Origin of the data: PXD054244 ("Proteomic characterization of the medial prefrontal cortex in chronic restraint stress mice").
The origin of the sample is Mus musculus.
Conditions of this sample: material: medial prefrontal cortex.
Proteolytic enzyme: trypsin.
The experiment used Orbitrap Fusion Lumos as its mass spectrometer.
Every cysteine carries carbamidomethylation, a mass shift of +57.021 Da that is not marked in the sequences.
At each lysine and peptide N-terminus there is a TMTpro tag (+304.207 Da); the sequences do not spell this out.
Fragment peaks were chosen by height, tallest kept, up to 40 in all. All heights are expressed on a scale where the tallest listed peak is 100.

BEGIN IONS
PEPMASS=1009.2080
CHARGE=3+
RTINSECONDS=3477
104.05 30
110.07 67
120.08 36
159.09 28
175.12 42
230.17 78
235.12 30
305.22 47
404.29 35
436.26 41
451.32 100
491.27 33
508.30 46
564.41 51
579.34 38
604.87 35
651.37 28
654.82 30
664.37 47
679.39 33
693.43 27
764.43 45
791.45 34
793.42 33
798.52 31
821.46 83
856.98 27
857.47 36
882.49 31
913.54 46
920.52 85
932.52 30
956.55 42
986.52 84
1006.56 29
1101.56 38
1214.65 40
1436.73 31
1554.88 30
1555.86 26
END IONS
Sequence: MLDEMKDNLLLDMYLAPHVR
ID confidence: highly likely
PTMs: only the fixed ones
Elemental formula: C122[13C]14H223N29[15N]4O37S3
Calculated monoisotopic mass: 3024.6096 Da
Share of listed intensity explained: 36%
Bonds covered: 9 of 19
Organism: Mus musculus
Measured neutral mass: 3024.602 Da
Annotated peaks: y_8 = 986.52 | imm H = 110.07 | tag ion = 305.22 | b_3 = 664.37 | y_4 = 508.30 | y_1 = 175.12 | b_1 = 436.26 | y_10 = 1214.65 | y_9 = 1101.56 | y_5 = 579.34 | internal MKD = 679.39 | b_4 = 793.42 | y_4-NH3 = 491.27 | imm M = 104.05
Apparently also in the isolation window: VSCLGVTDDGMAVATGSWDSFLK (3+, m/z 1008.85): y_1 = 451.32 | y_2 = 564.41 | b_4 = 764.43 | b_5 = 821.46 | y_5 = 913.54 | b_6 = 920.52